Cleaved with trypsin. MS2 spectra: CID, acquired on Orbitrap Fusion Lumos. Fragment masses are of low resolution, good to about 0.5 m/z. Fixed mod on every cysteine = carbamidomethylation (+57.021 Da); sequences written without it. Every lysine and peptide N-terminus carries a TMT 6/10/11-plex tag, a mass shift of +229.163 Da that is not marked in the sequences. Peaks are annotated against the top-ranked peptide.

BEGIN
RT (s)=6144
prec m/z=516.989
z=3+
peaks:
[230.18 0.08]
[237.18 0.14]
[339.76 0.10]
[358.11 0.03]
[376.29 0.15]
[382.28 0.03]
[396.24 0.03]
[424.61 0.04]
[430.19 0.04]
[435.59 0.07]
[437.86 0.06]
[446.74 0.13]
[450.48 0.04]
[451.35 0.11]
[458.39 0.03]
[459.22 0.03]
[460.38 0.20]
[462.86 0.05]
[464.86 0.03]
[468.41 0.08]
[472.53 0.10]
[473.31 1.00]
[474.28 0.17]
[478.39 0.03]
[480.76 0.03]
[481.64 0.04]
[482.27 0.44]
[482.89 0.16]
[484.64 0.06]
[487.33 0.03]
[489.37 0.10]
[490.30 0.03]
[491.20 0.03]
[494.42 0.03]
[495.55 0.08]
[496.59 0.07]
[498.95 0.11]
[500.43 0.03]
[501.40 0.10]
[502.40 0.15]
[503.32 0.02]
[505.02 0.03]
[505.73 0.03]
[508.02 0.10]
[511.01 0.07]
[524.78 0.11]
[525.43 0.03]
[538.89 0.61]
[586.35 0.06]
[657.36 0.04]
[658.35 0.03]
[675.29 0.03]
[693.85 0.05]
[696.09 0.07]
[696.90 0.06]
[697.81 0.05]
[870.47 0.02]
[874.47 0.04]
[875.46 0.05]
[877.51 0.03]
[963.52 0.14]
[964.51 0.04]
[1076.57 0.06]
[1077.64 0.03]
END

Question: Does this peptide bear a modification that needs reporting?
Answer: No modifications to list.

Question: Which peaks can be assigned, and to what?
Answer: y1 376.29 | y2 473.31 | y2++ 237.18 | y3 586.35 | y4 657.36 | b3++ 339.76 | b4++ 396.24 | b5++ 446.74 | b6 963.52 | b6++ 482.27 | b7 1076.57 | b7++ 538.89 | y2 M+1 474.28 | b6 M+1 964.51 | b7 M+1 1077.64

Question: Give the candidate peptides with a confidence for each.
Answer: RYEITAIPK
ID confidence: very strong, 99%
Next best: none found

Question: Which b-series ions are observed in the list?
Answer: b3, b4, b5, b6 and b7.

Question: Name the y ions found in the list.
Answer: y1, y2, y3 and y4.

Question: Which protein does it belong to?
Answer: Nucleoredoxin-like protein 2 (Nxnl2, Q9D531), residues 106 to 114.